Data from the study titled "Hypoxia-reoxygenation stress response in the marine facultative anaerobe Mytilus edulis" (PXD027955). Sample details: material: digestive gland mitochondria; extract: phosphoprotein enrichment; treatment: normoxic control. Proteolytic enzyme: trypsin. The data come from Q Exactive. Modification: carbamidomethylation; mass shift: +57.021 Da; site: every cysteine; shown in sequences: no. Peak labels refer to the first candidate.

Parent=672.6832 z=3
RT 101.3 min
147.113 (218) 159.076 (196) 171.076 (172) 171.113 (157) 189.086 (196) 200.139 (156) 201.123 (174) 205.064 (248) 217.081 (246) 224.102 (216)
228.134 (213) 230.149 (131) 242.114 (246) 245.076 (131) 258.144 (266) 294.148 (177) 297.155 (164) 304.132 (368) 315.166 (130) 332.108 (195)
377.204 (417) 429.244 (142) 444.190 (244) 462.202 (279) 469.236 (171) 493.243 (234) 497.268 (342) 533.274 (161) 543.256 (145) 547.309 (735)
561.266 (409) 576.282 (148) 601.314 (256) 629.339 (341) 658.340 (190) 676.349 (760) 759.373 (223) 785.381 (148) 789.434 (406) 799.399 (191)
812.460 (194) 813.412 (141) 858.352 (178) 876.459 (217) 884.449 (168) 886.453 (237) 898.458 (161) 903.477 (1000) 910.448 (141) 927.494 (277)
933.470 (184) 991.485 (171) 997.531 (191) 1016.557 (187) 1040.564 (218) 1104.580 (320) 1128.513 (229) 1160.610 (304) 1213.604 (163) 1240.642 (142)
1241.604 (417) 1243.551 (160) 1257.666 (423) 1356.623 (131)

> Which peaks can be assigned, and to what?
903.477 y8, 676.349 y6, 547.309 y5, 1257.666 y12, 377.204 y3, 561.266 b6, 789.434 y7, 304.132 internal VGM(+15.99), 497.268 b6-CH4SO, 629.339 y12^2, 1160.610 y11, 462.202 b5, 258.144 b3, 205.064 internal GM(+15.99), 242.114 internal PGS, 444.190 b5-H2O, 886.453 y8-NH3, 759.373 b8, 147.113 y1, 224.102 internal PGS-H2O, 228.134 internal IN, 159.076 b2, 658.340 y6-H2O, 1016.557 y9, 201.123 internal SI, 469.236 internal PGSIN, 297.155 b4-H2O, 533.274 a6, 171.113 internal AV, 200.139 internal IN-CO, 543.256 b6-H2O, 1240.642 y12-NH3, 230.149 a3, 315.166 b4

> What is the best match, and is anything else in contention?
SAVGM(+15.99)VPTPGSINLEGLTEK
Posterior probability: 99%

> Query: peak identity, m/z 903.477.
Peak at m/z 903.477, assigned y8: the last 8 residues (NLEGLTEK), charge 1+.

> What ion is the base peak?
m/z: 903.477 | Ion: y8 | Description: the last 8 residues (NLEGLTEK), charge 1+